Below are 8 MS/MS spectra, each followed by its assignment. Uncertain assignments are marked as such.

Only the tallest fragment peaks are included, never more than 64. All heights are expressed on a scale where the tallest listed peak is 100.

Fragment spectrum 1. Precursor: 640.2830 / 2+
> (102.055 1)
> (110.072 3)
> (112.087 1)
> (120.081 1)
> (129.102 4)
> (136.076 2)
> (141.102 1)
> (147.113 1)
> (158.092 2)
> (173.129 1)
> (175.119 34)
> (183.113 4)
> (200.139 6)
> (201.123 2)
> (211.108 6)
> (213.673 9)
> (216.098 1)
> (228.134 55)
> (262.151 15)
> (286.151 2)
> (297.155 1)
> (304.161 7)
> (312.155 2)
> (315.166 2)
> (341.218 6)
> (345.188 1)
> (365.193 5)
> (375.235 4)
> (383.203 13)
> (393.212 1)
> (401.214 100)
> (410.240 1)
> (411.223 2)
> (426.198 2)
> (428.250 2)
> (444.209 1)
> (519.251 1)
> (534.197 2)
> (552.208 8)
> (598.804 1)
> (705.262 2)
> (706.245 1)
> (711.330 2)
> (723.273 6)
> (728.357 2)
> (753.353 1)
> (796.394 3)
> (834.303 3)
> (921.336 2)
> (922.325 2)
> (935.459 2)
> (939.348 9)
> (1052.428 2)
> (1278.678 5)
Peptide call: INISEGNC[Trioxidation]PER
P(correct): 90%
Fragment matches: 102.055 -> Imm-E | 112.087 -> Imm-R-NH3 | 158.092 -> y1-NH3 | 173.129 -> internal-IS-CO | 175.119 -> y1 | 183.113 -> internal-IS-H2O | 200.139 -> a2 | 201.123 -> internal-IS | 211.108 -> b2-NH3 | 228.134 -> b2 | 286.151 -> y2-H2O | 297.155 -> internal-NIS-H2O | 304.161 -> y2 | 315.166 -> internal-NIS | 341.218 -> b3 | 383.203 -> y3-H2O | 401.214 -> y3 | 410.240 -> b4-H2O | 411.223 -> b4-NH3 | 428.250 -> b4 | 444.209 -> internal-NISE | 534.197 -> y4-H2O | 552.208 -> y4 | 705.262 -> y6-H2O | 706.245 -> y6-NH3 | 711.330 -> b7-NH3 | 723.273 -> y6 | 728.357 -> b7 | 834.303 -> y7-H2O | 921.336 -> y8-H2O | 922.325 -> y8-NH3 | 939.348 -> y8 | 1052.428 -> y9

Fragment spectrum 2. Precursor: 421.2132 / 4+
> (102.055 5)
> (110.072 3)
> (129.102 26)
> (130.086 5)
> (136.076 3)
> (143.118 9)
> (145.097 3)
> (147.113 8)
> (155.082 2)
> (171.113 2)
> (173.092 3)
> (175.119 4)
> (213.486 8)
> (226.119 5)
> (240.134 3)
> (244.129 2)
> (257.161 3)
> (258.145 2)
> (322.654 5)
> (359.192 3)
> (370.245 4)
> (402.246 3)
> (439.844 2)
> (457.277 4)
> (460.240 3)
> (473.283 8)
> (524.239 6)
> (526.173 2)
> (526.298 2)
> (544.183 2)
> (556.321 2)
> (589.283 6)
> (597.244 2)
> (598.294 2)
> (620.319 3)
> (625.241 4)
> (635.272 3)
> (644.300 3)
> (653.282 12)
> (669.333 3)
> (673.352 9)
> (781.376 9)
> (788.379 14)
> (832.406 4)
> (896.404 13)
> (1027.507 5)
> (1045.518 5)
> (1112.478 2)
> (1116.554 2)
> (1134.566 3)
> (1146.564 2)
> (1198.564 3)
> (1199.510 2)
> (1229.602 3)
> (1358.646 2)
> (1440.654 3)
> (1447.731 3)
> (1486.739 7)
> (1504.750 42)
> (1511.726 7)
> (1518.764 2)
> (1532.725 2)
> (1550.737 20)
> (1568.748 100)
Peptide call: LGGK[Methyl]LSSEDKETM[Oxidation]EK
P(correct): 85%
Fragment matches: 102.055 -> Imm-E | 129.102 -> y1-H2O | 130.086 -> y1-NH3 | 143.118 -> a2 | 147.113 -> y1 | 171.113 -> b2 | 244.129 -> internal-DK | 257.161 -> internal-GGK[Methyl] | 258.145 -> y2-H2O | 359.192 -> y3-CH4SO | 370.245 -> b4 | 460.240 -> y4-CH4SO | 524.239 -> y4 | 589.283 -> y5-CH4SO | 635.272 -> y5-H2O | 653.282 -> y5 | 781.376 -> y6 | 832.406 -> y7-CH4SO | 896.404 -> y7 | 1112.478 -> y9 | 1199.510 -> y10 | 1447.731 -> y13-CH4SO | 1504.750 -> y14-CH4SO | 1511.726 -> y13 | 1550.737 -> y14-H2O | 1568.748 -> y14

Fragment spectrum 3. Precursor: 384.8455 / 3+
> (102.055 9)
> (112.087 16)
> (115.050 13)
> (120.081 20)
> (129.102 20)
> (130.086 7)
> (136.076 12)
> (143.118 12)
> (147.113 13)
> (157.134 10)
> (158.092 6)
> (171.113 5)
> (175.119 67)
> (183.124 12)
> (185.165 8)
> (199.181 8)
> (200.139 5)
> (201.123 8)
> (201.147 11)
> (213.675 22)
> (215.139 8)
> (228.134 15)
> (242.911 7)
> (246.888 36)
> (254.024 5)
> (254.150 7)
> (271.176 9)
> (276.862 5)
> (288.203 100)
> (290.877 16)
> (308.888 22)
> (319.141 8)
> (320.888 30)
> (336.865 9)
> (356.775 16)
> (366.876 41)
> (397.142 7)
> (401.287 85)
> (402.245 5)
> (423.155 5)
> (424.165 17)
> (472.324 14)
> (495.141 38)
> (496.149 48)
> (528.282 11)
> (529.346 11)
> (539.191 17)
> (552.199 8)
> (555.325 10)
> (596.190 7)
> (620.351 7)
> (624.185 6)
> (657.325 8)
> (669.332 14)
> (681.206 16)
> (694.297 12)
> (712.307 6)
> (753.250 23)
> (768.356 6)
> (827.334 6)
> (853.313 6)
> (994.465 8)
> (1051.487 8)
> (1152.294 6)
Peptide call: GGIVDEGALLR plus an iron(III) ion in place of three protons (+52.911 Da), site not determined
P(correct): 90%
Fragment matches: 102.055 -> Imm-E | 112.087 -> Imm-R-NH3 | 115.050 -> b2 | 158.092 -> y1-NH3 | 175.119 -> y1 | 200.139 -> a3 | 201.147 -> y3++ | 228.134 -> b3 | 271.176 -> y2-NH3 | 288.203 -> y2 | 401.287 -> y3 | 472.324 -> y4 | 495.141 -> b5 | 529.346 -> y5 | 596.190 -> a6 | 624.185 -> b6 | 681.206 -> b7

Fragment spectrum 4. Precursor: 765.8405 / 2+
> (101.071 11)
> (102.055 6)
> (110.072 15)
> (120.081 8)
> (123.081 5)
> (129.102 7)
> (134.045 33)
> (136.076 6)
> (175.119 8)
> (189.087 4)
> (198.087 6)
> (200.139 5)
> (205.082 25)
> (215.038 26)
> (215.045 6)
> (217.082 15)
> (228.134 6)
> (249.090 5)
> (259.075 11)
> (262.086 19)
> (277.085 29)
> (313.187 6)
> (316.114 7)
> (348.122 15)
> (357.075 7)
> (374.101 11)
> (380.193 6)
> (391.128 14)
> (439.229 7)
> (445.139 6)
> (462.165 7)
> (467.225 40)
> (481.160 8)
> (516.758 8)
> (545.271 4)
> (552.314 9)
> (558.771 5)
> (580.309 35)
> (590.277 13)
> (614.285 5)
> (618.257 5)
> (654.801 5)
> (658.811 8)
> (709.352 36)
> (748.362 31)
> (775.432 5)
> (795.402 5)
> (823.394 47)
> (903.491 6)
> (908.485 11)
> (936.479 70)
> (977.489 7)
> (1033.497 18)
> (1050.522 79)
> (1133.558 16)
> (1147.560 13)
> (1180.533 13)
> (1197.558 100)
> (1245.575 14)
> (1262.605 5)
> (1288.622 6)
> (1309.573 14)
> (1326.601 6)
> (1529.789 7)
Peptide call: SELHIENLNM[Oxidation]EAD
P(correct): 99%
Fragment matches: 102.055 -> Imm-E | 110.072 -> Imm-H | 134.045 -> y1 | 189.087 -> a2 | 200.139 -> internal-NL-CO | 205.082 -> y2 | 217.082 -> b2 | 228.134 -> internal-NL | 249.090 -> internal-M[Oxidation]E-CO | 259.075 -> internal-M[Oxidation]E-H2O | 262.086 -> internal-NM[Oxidation] | 277.085 -> internal-M[Oxidation]E | 316.114 -> y3-H2O | 348.122 -> internal-M[Oxidation]EA | 380.193 -> internal-ELH | 391.128 -> internal-NM[Oxidation]E | 439.229 -> a4 | 462.165 -> internal-NM[Oxidation]EA | 467.225 -> b4 | 481.160 -> y4 | 516.758 -> b9-H2O++ | 552.314 -> a5 | 580.309 -> b5 | 590.277 -> b10-H2O++ | 654.801 -> b11-H2O++ | 709.352 -> b6 | 795.402 -> a7 | 823.394 -> b7 | 908.485 -> a8 | 936.479 -> b8 | 1033.497 -> b9-NH3 | 1050.522 -> b9 | 1133.558 -> b10-CH4SO | 1180.533 -> b10-NH3 | 1197.558 -> b10 | 1262.605 -> b11-CH4SO | 1309.573 -> b11-NH3 | 1326.601 -> b11

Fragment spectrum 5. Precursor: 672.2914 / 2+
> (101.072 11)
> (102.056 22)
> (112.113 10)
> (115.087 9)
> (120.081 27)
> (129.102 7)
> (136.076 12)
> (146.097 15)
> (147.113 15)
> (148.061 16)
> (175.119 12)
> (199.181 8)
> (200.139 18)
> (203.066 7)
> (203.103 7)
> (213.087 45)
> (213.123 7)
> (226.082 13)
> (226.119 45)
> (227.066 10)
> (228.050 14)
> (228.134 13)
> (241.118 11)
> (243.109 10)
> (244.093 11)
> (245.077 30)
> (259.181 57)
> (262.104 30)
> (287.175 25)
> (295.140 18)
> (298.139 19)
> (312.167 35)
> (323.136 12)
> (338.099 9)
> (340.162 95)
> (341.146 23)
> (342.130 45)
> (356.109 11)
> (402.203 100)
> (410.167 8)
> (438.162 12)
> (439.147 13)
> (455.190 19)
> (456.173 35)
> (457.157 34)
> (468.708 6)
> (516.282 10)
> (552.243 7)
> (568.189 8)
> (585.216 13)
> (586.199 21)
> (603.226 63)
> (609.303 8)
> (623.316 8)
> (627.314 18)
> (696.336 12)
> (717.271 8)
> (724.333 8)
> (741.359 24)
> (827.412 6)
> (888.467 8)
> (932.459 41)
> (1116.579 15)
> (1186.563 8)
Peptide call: [Delta:H(2)C(2)]-IFDPQNPDENE
P(correct): 85%
Fragment matches: 101.072 -> Imm-Q | 102.056 -> Imm-E | 112.113 -> a1 | 120.081 -> Imm-F | 148.061 -> y1 | 244.093 -> y2-H2O | 245.077 -> y2-NH3 | 259.181 -> a2 | 262.104 -> y2 | 287.175 -> b2 | 340.162 -> internal-PQN | 341.146 -> internal-DPQ | 342.130 -> internal-PDE | 402.203 -> b3 | 455.190 -> internal-DPQN | 456.173 -> internal-NPDE | 552.243 -> internal-PQNPD | 585.216 -> y5-H2O | 586.199 -> y5-NH3 | 603.226 -> y5 | 609.303 -> b5-H2O | 627.314 -> b5 | 717.271 -> y6 | 724.333 -> b6-NH3 | 741.359 -> b6

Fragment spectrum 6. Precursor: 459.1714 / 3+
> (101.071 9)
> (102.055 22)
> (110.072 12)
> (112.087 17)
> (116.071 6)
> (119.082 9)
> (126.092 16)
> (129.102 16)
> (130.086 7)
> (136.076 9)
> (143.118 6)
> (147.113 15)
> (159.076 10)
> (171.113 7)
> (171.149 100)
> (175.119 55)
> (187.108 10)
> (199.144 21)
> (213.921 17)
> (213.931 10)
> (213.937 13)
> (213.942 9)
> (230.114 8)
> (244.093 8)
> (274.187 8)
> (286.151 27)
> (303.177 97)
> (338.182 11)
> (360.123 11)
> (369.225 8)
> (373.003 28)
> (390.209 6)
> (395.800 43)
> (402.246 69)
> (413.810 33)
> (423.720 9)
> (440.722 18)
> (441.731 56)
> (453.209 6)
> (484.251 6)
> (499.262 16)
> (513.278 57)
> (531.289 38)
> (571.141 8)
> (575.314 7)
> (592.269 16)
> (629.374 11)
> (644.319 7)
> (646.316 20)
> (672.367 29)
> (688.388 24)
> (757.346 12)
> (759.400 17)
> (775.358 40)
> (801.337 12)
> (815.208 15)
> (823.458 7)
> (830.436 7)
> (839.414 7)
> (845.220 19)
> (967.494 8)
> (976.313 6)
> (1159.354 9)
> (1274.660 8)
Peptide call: VVDSM[Oxidation]EDEVQR plus an iron(III) ion in place of three protons (+52.911 Da), site not determined
P(correct): 90%
Fragment matches: 101.071 -> Imm-Q | 102.055 -> Imm-E | 112.087 -> Imm-R-NH3 | 171.149 -> a2 | 175.119 -> y1 | 199.144 -> b2 | 286.151 -> y2-NH3 | 303.177 -> y2 | 402.246 -> y3 | 513.278 -> y4-H2O | 531.289 -> y4 | 646.316 -> y5 | 757.346 -> y6-H2O | 775.358 -> y6 | 845.220 -> b7 | 1159.354 -> y9-H2O

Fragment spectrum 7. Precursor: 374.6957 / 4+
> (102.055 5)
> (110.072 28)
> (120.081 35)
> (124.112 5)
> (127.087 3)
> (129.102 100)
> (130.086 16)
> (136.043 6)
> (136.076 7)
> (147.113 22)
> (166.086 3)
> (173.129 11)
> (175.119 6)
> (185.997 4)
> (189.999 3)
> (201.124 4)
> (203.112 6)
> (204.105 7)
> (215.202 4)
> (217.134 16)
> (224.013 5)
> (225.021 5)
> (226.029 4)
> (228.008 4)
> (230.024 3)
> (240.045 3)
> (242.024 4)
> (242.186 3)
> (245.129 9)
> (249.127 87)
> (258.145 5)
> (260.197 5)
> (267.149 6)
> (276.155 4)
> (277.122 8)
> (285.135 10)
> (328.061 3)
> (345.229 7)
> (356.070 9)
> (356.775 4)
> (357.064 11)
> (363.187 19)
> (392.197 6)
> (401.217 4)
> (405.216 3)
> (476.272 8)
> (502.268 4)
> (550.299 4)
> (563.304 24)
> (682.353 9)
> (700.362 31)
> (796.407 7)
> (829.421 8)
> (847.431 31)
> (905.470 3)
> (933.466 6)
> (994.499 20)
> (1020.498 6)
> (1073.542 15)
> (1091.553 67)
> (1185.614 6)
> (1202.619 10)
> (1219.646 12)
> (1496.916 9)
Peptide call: M[Dioxidation]IKPFFHSLSEK
P(correct): 90%
Fragment matches: 102.055 -> Imm-E | 110.072 -> Imm-H | 120.081 -> Imm-F | 129.102 -> y1-H2O | 130.086 -> y1-NH3 | 136.043 -> a1 | 147.113 -> y1 | 173.129 -> internal-SL-CO | 201.124 -> internal-SL | 203.112 -> b3++ | 217.134 -> internal-PF-CO | 242.186 -> internal-IK | 245.129 -> internal-PF | 249.127 -> a2 | 258.145 -> y2-H2O | 276.155 -> y2 | 277.122 -> b2 | 285.135 -> internal-FH | 363.187 -> y3 | 392.197 -> internal-PFF | 405.216 -> b3 | 476.272 -> y4 | 502.268 -> b4 | 563.304 -> y5 | 682.353 -> y6-H2O | 700.362 -> y6 | 796.407 -> b6 | 829.421 -> y7-H2O | 847.431 -> y7 | 905.470 -> a7 | 933.466 -> b7 | 994.499 -> y8 | 1020.498 -> b8 | 1073.542 -> y9-H2O | 1091.553 -> y9 | 1219.646 -> y10

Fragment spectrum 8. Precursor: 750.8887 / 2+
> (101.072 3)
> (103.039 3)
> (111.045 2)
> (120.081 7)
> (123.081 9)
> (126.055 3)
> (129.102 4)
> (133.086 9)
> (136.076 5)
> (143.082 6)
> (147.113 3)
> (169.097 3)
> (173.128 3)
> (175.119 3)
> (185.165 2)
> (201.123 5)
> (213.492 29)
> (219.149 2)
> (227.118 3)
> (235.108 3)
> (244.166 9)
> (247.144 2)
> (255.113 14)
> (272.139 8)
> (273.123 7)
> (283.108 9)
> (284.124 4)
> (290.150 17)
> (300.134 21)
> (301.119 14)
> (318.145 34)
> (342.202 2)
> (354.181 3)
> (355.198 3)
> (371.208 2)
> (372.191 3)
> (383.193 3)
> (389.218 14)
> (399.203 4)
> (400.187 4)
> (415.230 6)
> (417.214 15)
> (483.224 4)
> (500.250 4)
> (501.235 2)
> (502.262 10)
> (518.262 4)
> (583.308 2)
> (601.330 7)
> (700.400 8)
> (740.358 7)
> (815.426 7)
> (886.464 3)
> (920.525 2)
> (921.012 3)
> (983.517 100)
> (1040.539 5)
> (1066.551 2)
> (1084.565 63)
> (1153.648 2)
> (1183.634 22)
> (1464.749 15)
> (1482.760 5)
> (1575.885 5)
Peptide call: [Acetyl]-QFVTPADVVSGNPK
P(correct): 40%
Fragment matches: 101.072 -> Imm-Q | 120.081 -> Imm-F | 129.102 -> y1-H2O | 143.082 -> a1 | 147.113 -> y1 | 169.097 -> internal-PA | 173.128 -> internal-VT-CO | 201.123 -> internal-VT | 219.149 -> internal-FV-CO | 244.166 -> y2 | 247.144 -> internal-FV | 284.124 -> internal-PAD | 290.150 -> a2 | 300.134 -> b2-H2O | 301.119 -> b2-NH3 | 318.145 -> b2 | 383.193 -> internal-PADV | 389.218 -> a3 | 399.203 -> b3-H2O | 400.187 -> b3-NH3 | 415.230 -> y4 | 417.214 -> b3 | 500.250 -> b4-H2O | 501.235 -> b4-NH3 | 502.262 -> y5 | 518.262 -> b4 | 601.330 -> y6 | 700.400 -> y7 | 815.426 -> y8 | 886.464 -> y9 | 983.517 -> y10 | 1066.551 -> y11-H2O | 1084.565 -> y11 | 1183.634 -> y12

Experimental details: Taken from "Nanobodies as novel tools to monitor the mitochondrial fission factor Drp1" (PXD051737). Derived from Homo sapiens. The protease used was trypsin. Mass spectrometer: Q Exactive HF. Multiply charged fragments may be listed at their singly charged m/z, since the data were charge-deconvoluted.